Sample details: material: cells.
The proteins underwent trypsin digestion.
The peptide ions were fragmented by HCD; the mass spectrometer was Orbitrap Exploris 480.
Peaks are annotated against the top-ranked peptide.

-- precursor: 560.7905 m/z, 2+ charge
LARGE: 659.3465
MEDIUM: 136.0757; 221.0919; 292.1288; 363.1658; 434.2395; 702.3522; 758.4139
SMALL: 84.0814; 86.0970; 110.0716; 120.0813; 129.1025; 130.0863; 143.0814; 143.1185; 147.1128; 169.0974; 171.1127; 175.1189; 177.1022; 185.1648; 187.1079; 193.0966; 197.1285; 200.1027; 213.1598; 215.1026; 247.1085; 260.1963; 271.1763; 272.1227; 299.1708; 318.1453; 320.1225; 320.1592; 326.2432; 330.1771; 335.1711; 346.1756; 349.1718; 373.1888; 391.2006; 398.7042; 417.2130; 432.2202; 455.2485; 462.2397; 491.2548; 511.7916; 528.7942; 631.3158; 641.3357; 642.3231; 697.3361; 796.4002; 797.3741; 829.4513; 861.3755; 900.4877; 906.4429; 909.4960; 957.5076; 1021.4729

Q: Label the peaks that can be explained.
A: 136.0757: immonium Y | 143.0814: internal AA | 143.1185: internal AV-CO | 169.0974: internal PA | 171.1127: internal AV | 175.1189: y1 | 193.0966: a2 | 197.1285: internal VP | 200.1027: internal GAA | 221.0919: b2 | 292.1288: b3 | 299.1708: internal GAAV | 330.1771: y7++ | 335.1711: a4 | 363.1658: b4 | 491.2548: y5 | 641.3357: y7-H2O | 642.3231: y7-NH3 | 659.3465: y7 | 758.4139: y8 | 829.4513: y9 | 900.4877: y10 | 957.5076: y11

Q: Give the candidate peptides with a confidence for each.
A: YGAAVPASASAR
Assignment confidence: 0.99
Other candidates: nothing close
Further peaks fit a co-eluting peptide: VDGFAAQQER (2+), giving 215.1026: b2 | 272.1227: b3 | 432.2202: y3 | 631.3158: y5 | 702.3522: y6 | 906.4429: y8 | 1021.4729: y9